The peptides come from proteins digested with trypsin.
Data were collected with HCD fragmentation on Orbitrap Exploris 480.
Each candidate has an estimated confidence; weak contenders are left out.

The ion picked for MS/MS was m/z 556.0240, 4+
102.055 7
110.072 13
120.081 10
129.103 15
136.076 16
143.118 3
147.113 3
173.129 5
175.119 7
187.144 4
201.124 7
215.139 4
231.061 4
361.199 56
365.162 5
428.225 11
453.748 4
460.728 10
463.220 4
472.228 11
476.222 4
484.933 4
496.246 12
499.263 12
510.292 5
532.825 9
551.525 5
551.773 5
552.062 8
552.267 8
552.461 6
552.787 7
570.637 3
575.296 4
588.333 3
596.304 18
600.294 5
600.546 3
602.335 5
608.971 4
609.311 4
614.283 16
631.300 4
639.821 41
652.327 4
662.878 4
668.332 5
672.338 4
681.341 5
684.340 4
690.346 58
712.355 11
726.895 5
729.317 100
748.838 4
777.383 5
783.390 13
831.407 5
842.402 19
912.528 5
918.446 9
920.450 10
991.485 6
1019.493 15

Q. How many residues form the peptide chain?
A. Its length is 20 residues.

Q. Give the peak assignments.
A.
175.119 y(1)+ +R
361.199 y(2)+ +W
476.222 y(3)+ +D
575.296 y(4)+ +V
712.355 y(5)+ +H
783.390 y(6)+ +A
920.450 y(7)+ +H
460.728 y(7)++
991.485 y(8)+ +A
496.246 y(8)++
552.787 y(9)++ +L
596.304 y(10)++ +S
639.821 y(11)++ +S
690.346 y(12)++ +T
428.225 b(4)+
499.263 b(5)+ +A
614.283 b(6)+ +D
729.317 b(7)+ +D
365.162 b(7)++
842.402 b(8)+ +I
472.228 b(9)++ +T
681.341 y(12)-H2O++
120.081 b(2)-NH3++
463.220 b(9)-H2O++
551.525 prec-H2O++++
551.773 prec-NH3++++
173.129 internal-SL-CO
187.144 internal-IT-CO
201.124 internal-SL
215.139 internal-IT
231.061 internal-DD
110.072 imm(H)

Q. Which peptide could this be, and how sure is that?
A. RVGDADDITSSLAHAHVDWR, 0.99

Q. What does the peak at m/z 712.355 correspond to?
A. That's y(5)+ at m/z 712.355, in other words the last 5 residues (HVDWR), charge 1+.

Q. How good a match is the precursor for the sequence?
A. The error is -0.1 ppm, given a calculated m/z of 556.0241.